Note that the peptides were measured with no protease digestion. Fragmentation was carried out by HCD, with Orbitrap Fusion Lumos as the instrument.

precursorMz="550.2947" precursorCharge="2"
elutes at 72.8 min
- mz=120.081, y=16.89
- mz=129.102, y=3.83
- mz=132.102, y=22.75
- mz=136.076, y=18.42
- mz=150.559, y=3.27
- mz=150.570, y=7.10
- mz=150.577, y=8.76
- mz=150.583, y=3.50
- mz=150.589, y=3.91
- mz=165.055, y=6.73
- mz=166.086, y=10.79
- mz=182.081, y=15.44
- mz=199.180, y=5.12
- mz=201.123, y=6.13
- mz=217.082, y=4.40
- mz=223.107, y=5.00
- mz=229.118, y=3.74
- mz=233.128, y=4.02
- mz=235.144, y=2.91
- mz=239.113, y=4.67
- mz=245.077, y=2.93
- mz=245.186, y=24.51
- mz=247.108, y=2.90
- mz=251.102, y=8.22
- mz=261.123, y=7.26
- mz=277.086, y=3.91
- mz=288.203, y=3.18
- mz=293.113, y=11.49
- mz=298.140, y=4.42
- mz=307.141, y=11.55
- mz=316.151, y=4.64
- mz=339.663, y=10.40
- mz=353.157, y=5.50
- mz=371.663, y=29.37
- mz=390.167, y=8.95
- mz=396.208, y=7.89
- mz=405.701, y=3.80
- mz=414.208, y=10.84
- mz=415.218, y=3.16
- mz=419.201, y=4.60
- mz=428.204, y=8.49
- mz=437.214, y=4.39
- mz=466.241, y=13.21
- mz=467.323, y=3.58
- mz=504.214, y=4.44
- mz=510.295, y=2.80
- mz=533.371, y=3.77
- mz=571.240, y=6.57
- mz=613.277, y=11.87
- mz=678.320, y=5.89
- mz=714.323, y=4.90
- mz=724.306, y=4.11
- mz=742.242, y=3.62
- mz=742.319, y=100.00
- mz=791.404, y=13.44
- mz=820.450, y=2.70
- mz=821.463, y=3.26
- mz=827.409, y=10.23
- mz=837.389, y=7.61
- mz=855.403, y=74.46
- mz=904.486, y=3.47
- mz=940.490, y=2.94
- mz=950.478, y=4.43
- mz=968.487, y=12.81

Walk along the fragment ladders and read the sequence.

Precursor: m/z 550.2947; charge: 2+; neutral mass: 1098.575 Da.

b ladder, starting at 1.007 for a proton, read from the N-terminus:
b2 239.113: +238.106 = a gap that could be H + T
b3 353.157: +114.044 = N
b4 466.241: +113.084 = L/I
b5 613.277: +147.036 = M(+15.99)
b6 742.319: +129.042 = E
b7 855.403: +113.084 = L/I
b8 968.487: +113.084 = L/I
How far from the last b ion to MH+ minus water? 113.08 = L/I

The steps fix {238.106}NLM[+15.9949]ELLL, where a mass stands for residues that they leave open. L = Leu or Ile.

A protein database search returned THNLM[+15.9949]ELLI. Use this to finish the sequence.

238.106 Da is TH, whose residues add up to 238.107.
Its calculated mass is 1098.574 Da, and the precursor gives 1098.575.

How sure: 99%
Identified fragments:
b(6) 742.319
b(7) 855.403
b(6)^2 371.663
y(2) 245.186
y(1) 132.102
b(7)-64 791.404
b(4) 466.241
b(8) 968.487
b(5) 613.277
b(5)^2 307.141
a(7) 827.409
internal LM[+15.9949]E 390.167
b(7)^2 428.204
b(7)-18 837.389
b(6)-64 678.320
b(3) 353.157
a(6) 714.323
b(2) 239.113
b(7)-18^2 419.201
internal NLM[+15.9949]E 504.214
b(8)-18 950.478
b(5)-18^2 298.140
b(6)-18 724.306
internal M[+15.9949]E 277.086
b(8)-64 904.486
a(8) 940.490